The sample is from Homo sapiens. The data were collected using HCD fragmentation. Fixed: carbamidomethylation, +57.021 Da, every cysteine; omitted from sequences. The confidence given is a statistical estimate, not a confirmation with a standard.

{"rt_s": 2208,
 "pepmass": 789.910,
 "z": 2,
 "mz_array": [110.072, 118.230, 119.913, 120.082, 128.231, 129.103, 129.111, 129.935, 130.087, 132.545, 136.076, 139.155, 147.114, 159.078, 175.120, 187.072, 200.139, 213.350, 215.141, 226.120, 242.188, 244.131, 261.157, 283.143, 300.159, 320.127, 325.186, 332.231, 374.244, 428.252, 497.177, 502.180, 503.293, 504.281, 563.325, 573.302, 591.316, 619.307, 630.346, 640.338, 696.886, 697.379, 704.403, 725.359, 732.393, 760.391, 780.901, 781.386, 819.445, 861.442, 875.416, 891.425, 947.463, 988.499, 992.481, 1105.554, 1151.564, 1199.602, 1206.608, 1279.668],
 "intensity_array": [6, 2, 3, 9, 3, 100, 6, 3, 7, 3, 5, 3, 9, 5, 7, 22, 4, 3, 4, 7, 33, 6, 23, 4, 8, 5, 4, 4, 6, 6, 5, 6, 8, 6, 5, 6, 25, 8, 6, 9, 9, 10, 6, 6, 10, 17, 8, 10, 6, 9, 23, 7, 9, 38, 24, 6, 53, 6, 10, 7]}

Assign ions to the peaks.
* 147.11 = y_1
* 261.16 = y_2
* 374.24 = y_3
* 503.29 = y_4
* 760.39 = y_6
* 875.42 = y_7
* 988.50 = y_8
* 1151.56 = y_9
* 1279.67 = y_10
* 640.34 = y_10^2+
* 300.16 = b_2
* 428.25 = b_3
* 591.32 = b_4
* 704.40 = b_5
* 129.10 = y_1-18
* 130.09 = y_1-17
* 244.13 = y_2-17
* 573.30 = b_4-18
* 563.33 = a_4
* 780.90 = parent-18^2+
* 781.39 = parent-17^2+
* 502.18 = internal-DQEE
* 136.08 = immonium Y

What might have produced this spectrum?
[Acetyl]-KEKYIDQEELNK
Match probability: 98%

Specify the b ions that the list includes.
b2, b3, b4 and b5.

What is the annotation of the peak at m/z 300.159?
The peak at m/z 300.159 belongs to b_2, i.e. the first 2 residues (KE), charge 1+.

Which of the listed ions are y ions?
y1, y2, y3, y4, y6, y7, y8, y9 and y10.

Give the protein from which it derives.
Heat shock protein HSP 90-alpha A2 (HSP90AA2P, Q14568), residues 280 to 291 (not unique: other genes encoding it, 3).